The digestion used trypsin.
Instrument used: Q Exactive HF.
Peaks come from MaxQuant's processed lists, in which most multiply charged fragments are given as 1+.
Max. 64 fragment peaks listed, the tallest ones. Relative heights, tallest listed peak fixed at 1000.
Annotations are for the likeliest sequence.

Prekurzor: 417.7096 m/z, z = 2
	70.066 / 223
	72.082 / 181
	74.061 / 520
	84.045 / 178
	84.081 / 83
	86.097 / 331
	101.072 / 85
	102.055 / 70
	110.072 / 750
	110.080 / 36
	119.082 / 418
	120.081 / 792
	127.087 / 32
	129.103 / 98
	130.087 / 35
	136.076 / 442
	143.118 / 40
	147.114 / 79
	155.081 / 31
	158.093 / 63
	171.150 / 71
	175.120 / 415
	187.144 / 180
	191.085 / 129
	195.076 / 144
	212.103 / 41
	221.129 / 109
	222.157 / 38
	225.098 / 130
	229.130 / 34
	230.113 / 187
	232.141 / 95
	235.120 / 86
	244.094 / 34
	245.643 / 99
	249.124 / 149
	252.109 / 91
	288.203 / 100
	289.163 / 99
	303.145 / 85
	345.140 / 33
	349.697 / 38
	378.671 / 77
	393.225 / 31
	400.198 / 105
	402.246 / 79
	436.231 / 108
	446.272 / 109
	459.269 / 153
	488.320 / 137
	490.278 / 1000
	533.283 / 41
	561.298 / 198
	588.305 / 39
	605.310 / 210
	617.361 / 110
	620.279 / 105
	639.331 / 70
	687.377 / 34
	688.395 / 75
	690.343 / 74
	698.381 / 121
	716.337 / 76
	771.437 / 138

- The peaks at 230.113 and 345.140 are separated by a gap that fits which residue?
  Delta = 115.027; match: aspartate (D) (residue mass 115.027).

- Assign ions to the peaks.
  175.120 → y1+
393.225 → y3+
490.278 → y4+
245.643 → y4++
605.310 → y5+
230.113 → b2+
345.140 → b3+
158.093 → y1-NH3+
229.130 → y2-NH3+
716.337 → y6-NH3+
212.103 → b2-H2O+
74.061 → a1+
70.066 → immonium P
84.045 → immonium Q-NH3
101.072 → immonium Q
120.081 → immonium F

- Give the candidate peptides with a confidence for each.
  TQDPFAR
Estimated confidence: 95%

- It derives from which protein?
  Small ribosomal subunit protein eS1 (RPS1, A0A8S8ZXF1), residues 20 to 26.

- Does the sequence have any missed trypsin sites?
  None were missed.